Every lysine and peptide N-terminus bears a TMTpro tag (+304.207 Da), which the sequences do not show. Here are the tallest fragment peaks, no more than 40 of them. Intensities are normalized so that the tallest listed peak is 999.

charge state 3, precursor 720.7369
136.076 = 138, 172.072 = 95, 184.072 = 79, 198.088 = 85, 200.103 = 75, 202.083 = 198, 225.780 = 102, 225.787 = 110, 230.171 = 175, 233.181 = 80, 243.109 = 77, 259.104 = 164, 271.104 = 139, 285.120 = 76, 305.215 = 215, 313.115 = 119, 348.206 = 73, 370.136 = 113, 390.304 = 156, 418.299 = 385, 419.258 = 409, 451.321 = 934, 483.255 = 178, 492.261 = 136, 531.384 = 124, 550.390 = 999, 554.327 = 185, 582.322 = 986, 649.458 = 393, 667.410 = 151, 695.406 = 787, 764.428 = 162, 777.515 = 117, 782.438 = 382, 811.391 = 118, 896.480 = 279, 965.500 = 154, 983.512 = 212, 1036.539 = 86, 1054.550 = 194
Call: NYISNSAQSNGAVVK
Posterior probability: 0.99
Theoretical neutral mass: 2159.1832 Da | Intensity explained: 78% | Backbone bonds with an ion: 11 of 14 | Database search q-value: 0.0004 | Order taken from the database: Q8-N10, G11-A12
Interpreted peaks:
y2	550.390
b2	582.322
y1	451.321
b3	695.406
b1	419.258
y3	649.458
b4	782.438
b5	896.480
cleaved tag	305.215
b6	983.512
int. SN	202.083
b7	1054.550
a2	554.327
int. SNG	259.104
b4-18	764.428
b6-18	965.500
a3	667.410
imm(Y)	136.076
y5	777.515
int. NG	172.072
b7-18	1036.539
int. SN-18	184.072
int. NGA	243.109
int. AQ	200.103

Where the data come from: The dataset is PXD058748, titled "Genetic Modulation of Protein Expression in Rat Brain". In terms of species, the sample is from Rattus norvegicus. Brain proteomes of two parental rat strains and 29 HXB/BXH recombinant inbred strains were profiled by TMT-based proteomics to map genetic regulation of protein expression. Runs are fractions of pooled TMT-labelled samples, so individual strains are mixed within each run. Sample conditions: material: whole brain. The protease used was trypsin. Instrument: Orbitrap Fusion (fragmentation by HCD).